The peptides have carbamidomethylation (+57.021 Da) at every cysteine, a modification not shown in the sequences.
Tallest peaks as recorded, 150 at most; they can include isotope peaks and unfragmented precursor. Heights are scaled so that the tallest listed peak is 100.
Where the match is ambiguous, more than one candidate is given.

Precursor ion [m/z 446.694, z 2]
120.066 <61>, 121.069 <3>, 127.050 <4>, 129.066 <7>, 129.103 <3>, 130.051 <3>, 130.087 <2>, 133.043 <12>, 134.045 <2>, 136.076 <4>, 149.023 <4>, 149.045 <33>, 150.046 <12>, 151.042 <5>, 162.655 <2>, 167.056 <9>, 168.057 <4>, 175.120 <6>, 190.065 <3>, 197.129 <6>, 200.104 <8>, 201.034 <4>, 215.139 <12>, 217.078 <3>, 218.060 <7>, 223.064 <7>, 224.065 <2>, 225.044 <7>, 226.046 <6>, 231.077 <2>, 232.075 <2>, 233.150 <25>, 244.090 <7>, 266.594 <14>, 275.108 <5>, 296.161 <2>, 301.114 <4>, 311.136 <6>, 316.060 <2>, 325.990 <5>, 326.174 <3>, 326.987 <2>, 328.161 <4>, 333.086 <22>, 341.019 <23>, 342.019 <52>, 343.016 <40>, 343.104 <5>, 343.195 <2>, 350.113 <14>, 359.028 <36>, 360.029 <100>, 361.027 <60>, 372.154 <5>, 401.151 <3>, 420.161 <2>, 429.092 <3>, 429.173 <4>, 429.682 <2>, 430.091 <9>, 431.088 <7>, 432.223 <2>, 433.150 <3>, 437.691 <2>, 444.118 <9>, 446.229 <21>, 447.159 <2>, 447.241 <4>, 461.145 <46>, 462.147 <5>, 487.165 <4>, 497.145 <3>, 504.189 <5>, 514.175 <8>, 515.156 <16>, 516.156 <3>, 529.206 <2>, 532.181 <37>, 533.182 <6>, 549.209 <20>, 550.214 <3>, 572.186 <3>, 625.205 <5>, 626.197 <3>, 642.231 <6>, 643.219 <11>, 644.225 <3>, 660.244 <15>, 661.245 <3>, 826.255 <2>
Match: CGDQAQLT
Probability correct: 99%
Modifications: only the fixed ones | Molecular formula: C34H57N11O15S | Theoretical neutral mass: 891.3756 Da | Matched intensity: 35% | Cleavages seen: 6 of 7 | Protein match: Class I hydrophobin A (rolA, Q2U3W7) | Cleavage: one end was not made by the enzyme
Matched peaks: 120.066 (y(1)+), 233.150 (y(2)+), 218.060 (b(2)+), 333.086 (b(3)+), 461.145 (b(4)+), 532.181 (b(5)+), 660.244 (b(6)+), 215.139 (y(2)-H2O+), 343.195 (y(3)-H2O+), 444.118 (b(4)-NH3+), 514.175 (b(5)-H2O+), 515.156 (b(5)-NH3+), 642.231 (b(6)-H2O+), 643.219 (b(6)-NH3+), 133.043 (a(1)+), 190.065 (a(2)+), 433.150 (a(4)+), 504.189 (a(5)+), 437.691 (parent-H2O++), 301.114 (int GDQ), 328.161 (int QAQ), 372.154 (int GDQA), 121.069 (y(1)+ 13C), 134.045 (a(1)+ 13C), 462.147 (b(4)+ 13C), 516.156 (b(5)-NH3+ 13C), 533.182 (b(5)+ 13C), 644.225 (b(6)-NH3+ 13C), 661.245 (b(6)+ 13C)

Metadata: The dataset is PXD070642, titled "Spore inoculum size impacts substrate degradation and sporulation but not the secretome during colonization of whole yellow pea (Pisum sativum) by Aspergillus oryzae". The study covers Lathyrus oleraceus and Aspergillus oryzae RIB40. Recorded for this sample: material: aqueous extract of colonized pea; time: 7 days; medium: whole yellow pea (solid-state fermentation). Enzyme used for proteolysis: trypsin. Measured on Orbitrap Exploris 480.